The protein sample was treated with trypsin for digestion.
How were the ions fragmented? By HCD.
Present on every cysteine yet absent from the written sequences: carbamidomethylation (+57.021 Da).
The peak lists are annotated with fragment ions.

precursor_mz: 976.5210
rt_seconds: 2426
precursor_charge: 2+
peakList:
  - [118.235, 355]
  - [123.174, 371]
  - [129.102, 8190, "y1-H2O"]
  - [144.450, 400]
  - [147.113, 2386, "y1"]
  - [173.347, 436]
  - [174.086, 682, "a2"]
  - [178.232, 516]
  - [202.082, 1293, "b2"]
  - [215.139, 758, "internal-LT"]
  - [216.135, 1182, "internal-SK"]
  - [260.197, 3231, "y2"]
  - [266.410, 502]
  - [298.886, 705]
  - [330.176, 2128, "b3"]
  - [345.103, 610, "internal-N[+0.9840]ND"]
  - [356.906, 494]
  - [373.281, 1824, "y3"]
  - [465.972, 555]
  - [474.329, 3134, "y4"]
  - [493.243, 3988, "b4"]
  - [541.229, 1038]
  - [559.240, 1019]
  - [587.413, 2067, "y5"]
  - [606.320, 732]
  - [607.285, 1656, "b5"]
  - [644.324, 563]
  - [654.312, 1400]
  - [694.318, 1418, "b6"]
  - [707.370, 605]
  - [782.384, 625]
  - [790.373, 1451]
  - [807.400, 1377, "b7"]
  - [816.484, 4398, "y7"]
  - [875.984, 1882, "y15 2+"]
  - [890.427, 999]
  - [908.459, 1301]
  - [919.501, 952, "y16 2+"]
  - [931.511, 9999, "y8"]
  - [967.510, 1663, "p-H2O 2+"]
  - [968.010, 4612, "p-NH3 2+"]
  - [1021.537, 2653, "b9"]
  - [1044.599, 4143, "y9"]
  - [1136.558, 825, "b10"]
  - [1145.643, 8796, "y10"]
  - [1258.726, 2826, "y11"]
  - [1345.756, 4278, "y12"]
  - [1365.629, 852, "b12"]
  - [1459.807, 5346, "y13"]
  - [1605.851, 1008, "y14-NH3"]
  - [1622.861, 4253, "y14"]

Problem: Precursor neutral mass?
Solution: 1951.027 Da, from (m/z − 1.00728) × 2.

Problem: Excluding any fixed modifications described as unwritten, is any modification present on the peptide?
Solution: Yes, the peptide is modified: deamidation on N10.

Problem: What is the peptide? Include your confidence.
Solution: NSKYNSLTIN[+0.9840]NDITLLK, confident, 99%

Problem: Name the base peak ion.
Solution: The signal at m/z 931.511 corresponds to y8, namely the last 8 residues (NNDITLLK), charge 1+.

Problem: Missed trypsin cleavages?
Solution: It contains 1, located after K3.

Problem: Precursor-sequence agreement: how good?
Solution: The calculated m/z equals 976.5204; accordingly, the error equals +0.6 ppm.